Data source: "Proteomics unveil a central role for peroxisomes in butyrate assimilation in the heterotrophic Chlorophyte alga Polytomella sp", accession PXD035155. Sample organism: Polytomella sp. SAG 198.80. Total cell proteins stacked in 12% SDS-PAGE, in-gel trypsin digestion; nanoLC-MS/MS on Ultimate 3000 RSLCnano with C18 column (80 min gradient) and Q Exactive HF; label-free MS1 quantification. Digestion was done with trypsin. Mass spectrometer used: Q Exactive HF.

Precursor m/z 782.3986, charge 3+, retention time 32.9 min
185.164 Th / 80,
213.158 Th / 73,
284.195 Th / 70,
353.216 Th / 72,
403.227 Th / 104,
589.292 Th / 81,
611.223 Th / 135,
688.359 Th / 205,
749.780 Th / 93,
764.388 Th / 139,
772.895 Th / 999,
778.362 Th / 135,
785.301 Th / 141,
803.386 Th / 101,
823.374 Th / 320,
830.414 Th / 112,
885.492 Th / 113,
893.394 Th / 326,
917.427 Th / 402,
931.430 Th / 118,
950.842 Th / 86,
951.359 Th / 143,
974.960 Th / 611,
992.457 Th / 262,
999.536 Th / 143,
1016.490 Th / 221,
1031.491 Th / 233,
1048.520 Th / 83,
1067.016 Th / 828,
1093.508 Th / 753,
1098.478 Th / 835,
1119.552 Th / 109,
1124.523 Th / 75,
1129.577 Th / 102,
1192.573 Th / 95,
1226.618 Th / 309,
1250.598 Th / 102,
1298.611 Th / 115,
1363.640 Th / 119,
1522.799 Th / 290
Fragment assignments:
| m/z | ion |
|---|---|
| 403.227 | y3 +VER |
| 589.292 | y5 +AD |
| 688.359 | y6 +V |
| 803.386 | y7 +D |
| 917.427 | y8 +N |
| 1016.490 | y9 +V |
| 1129.577 | y10 +L |
| 1226.618 | y11 +P |
| 1522.799 | y14 +PKA |
| 830.414 | y15^2+ +D(+21.98) |
| 974.960 | y18^2+ +SSD |
| 1031.491 | y19^2+ +I |
| 1067.016 | y20^2+ +A |
| 213.158 | b2 +VI |
| 284.195 | b3 +A |
| 823.374 | b8 |
| 1048.520 | b10 +PK |
| 1119.552 | b11 +A |
| 185.164 | a2 |
Sequences that fit:
  VIAISSDDPKAPLVNDVADVER plus a sodium ion in place of a proton (+21.982 Da), site not determined, probability 90%
Protein: inorganic diphosphatase (PPAR00522_LOCUS8667, A0A7S0YIG5) | Residues: 193-214 | Observed mass: 2344.174 Da